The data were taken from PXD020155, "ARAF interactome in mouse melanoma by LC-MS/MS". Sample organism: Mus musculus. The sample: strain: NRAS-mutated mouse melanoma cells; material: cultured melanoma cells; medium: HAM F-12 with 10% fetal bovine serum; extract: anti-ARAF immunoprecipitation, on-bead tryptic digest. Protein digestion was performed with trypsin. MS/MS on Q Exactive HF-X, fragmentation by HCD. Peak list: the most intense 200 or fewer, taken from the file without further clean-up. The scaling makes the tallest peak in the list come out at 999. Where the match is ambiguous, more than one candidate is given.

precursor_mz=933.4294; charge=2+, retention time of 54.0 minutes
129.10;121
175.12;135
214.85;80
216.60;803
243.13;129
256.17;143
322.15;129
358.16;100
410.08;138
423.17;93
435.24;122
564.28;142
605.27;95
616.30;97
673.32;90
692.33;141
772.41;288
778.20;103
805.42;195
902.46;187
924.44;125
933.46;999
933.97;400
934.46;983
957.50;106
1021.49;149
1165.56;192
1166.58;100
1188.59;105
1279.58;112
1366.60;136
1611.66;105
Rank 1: AALEDSNGSSELQEIM(ox)R (very high)
Modified residues: oxidation on M16 | Molecular formula: C74H124N22O32S | Monoisotopic mass: 1864.8473 Da | Error: -1.6 ppm | Bond coverage: 11 of 16 | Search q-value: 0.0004 | Source protein: Epidermal growth factor receptor kinase substrate 8 (Eps8, Q08509) | Neutral mass: 1864.844 Da | Order taken from the database: A1-L3, E4-D5, G8-S9, S10-E11
Interpreted peaks: 175.12 (y1+), 322.15 (y2+), 435.24 (y3+), 564.28 (y4+), 692.33 (y5+), 805.42 (y6+), 1021.49 (y8+), 1165.56 (y10+), 1279.58 (y11+), 1366.60 (y12+), 256.17 (b3+), 957.50 (y8-CH4SO+), 924.44 (precursor-H2O++), 358.16 (int. LED)